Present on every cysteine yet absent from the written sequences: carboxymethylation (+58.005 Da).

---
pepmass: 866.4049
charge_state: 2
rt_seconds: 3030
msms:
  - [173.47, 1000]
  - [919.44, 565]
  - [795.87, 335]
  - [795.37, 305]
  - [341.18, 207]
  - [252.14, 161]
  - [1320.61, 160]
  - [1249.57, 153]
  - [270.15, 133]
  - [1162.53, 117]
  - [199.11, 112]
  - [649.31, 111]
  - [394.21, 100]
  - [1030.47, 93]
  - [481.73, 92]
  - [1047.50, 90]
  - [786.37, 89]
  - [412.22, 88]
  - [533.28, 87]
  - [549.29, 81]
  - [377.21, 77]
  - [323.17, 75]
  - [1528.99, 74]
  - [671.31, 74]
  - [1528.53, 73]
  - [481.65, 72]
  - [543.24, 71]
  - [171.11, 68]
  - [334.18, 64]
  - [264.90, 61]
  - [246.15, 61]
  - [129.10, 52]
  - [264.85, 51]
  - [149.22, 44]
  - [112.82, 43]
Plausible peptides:
* AAPTAASDQPDSAATTEK	90%
Elemental formula: C70H114N20O31; Mass error: -0.4 ppm; Explained intensity: 62%; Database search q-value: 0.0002; Order taken from the database: P3-T4, P10-A13, A14-T15, T16-K18
Fragment matches: 377.21 (y3), 549.29 (y5), 919.44 (y9), 1047.50 (y10), 1162.53 (y11), 1249.57 (y12), 1320.61 (y13), 795.37 (y16++), 341.18 (b4), 412.22 (b5), 129.10 (y1-H2O), 1030.47 (y10-NH3), 786.37 (y16-H2O++), 323.17 (b4-H2O), 394.21 (b5-H2O), 171.11 (int PT-CO), 199.11 (int PT), 252.14 (int APT-H2O), 270.15 (int APT), 543.24 (int PTAASD), 795.87 (y16++ isotope)

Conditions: Organism: Homo sapiens. Experimental condition: material: immortalized podocytes, streptavidin pulldown; treatment: BioID bait Rac1; genotype: wild type. Digested with trypsin. The instrument used was Orbitrap Fusion.